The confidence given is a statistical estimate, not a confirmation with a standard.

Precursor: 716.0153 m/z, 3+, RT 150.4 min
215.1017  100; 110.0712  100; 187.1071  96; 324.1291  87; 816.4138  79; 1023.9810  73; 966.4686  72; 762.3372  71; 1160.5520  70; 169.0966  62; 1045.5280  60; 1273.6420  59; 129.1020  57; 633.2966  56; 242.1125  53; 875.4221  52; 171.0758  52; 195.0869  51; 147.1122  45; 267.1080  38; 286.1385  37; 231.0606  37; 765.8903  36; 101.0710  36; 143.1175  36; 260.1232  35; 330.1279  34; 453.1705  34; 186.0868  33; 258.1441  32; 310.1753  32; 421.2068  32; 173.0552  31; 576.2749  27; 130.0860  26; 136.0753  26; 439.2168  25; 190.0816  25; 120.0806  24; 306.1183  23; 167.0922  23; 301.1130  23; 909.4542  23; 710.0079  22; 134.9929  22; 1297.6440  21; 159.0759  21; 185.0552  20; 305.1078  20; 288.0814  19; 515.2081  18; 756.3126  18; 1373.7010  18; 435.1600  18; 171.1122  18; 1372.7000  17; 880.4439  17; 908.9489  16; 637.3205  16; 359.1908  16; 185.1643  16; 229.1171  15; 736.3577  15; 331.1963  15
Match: VDDGQTSAVIDGLIEGHEYK
Confidence: 0.99
Molecular formula: C92H144N24O35
Calculated monoisotopic mass: 2145.0226 Da
Precursor mass error: +0.7 ppm
Cleavages seen: 17 of 19
From protein: non-specific serine/threonine protein kinase (bma-unc-22, A0A0K0JSP5)
Residues: 2722-2741
Species: Brugia malayi
Neutral mass: 2145.024 Da
Assignments:
147.1122	y1
310.1753	y2
439.2168	y3
576.2749	y4
633.2966	y5
762.3372	y6
875.4221	y7
1045.5280	y9
1160.5520	y10
1273.6420	y11
637.3205	y11(2+)
1372.7000	y12
765.8903	y14(2+)
816.4138	y15(2+)
880.4439	y16(2+)
908.9489	y17(2+)
966.4686	y18(2+)
1023.9810	y19(2+)
215.1017	b2
330.1279	b3
515.2081	b5
129.1020	y1-18
130.0860	y1-17
421.2068	y3-18
756.3126	b8-18
187.1071	a2
710.0079	precursor-18(3+)
143.1175	int. AV-28
159.0759	int. SA
167.0922	int. GH-28
171.1122	int. AV
173.0552	int. DG
186.0868	int. GQ
195.0869	int. GH
229.1171	int. ID
231.0606	int. DD
242.1125	int. TSA-18
258.1441	int. SAV
260.1232	int. TSA
267.1080	int. HE
286.1385	int. IDG
288.0814	int. DDG
301.1130	int. DGQ
306.1183	int. EGH-18
324.1291	int. EGH
359.1908	int. TSAV
453.1705	int. EGHE
101.0710	Imm-Q
110.0712	Imm-H
136.0753	Imm-Y
909.4542	y17(2+) isotope
1373.7010	y12 isotope

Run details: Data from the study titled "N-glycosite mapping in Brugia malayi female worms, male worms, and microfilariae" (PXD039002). The sample comes from Brugia malayi. Conditions of this sample: material: whole worms; time: adult male; treatment: PNGase F deglycosylation in 18O water; extract: total tryptic peptides (no enrichment). Peptides were generated by digestion with trypsin. Spectra from Q Exactive.